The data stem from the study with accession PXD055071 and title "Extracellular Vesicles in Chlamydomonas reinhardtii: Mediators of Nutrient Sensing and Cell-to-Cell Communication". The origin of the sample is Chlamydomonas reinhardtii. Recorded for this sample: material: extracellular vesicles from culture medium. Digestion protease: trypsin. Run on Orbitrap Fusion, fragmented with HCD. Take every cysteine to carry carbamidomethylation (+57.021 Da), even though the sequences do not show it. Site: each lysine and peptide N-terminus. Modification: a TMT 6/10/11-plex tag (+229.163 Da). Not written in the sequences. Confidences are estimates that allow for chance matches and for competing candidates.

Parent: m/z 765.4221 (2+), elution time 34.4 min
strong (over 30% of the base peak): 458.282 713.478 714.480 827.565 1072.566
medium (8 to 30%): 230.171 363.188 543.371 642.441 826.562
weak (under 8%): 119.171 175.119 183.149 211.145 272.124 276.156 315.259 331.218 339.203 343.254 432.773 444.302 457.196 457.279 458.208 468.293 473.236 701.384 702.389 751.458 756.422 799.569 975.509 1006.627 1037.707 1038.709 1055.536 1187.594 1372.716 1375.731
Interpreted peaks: [(175.119, "y1 +R"), (975.509, "y9"), (1072.566, "y10 +P"), (1187.594, "y11 +D"), (343.254, "b1 +L"), (458.282, "b2 +D"), (751.458, "b5 +PPV"), (1006.627, "b8 +LAA"), (1055.536, "y10-NH3"), (315.259, "a1"), (756.422, "prec-H2O^2"), (230.171, "cleaved tag")]
Candidates: {"LDPPVLAAMMSR": "99%"}
Mods: only the fixed ones
Calculated mass: 1528.8308 Da
Intensity explained: 47%
Cleavages seen: 6 of 11
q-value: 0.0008
Protein's organism: Chlamydomonas reinhardtii
Neutral mass: 1528.830 Da
Stretches of unproven order: P4-V5, L6-A8, M9-S11